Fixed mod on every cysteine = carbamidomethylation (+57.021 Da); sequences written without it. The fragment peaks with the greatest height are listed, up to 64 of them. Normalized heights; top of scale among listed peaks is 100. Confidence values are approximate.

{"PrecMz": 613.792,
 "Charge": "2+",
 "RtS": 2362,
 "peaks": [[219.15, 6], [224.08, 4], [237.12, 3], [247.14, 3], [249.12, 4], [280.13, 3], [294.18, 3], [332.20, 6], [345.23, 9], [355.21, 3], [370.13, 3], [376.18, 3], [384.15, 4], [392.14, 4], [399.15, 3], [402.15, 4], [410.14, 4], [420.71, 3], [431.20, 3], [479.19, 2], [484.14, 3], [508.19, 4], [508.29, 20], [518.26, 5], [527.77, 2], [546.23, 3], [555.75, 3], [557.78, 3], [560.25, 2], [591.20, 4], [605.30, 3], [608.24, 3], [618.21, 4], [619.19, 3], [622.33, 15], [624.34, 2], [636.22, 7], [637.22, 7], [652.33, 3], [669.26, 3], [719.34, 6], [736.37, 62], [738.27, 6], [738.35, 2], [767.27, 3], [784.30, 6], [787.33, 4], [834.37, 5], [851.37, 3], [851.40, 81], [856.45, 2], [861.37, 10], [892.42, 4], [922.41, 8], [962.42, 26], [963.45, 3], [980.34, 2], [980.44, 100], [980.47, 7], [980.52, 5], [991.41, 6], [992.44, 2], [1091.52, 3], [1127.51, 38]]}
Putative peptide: VFEDNNYLGR
Confidence in the match: 0.99
Competing matches: none close
Chemical formula: C54H79N15O18
Bond coverage: 7 of 9
Protein: Uncharacterized protein (A0A8C9ZDH5)
Location: 92-101
Residues the ladder does not order: L8-R10
What each peak is:
mz,ion
219.15,a2
247.14,b2
345.23,y3
376.18,b3
392.14,int FED
508.29,y4
555.75,y9-NH3²⁺
605.30,y5-NH3
622.33,y5
719.34,y6-NH3
736.37,y6
834.37,y7-NH3
851.40,y7
962.42,y8-H2O
980.44,y8
1127.51,y9

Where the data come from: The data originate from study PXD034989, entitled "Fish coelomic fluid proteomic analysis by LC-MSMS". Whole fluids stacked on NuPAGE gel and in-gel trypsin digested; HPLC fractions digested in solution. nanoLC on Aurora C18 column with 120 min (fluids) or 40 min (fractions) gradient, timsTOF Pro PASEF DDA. Proteolytic enzyme: trypsin. The mass spectrometer used for acquisition was timsTOF Pro.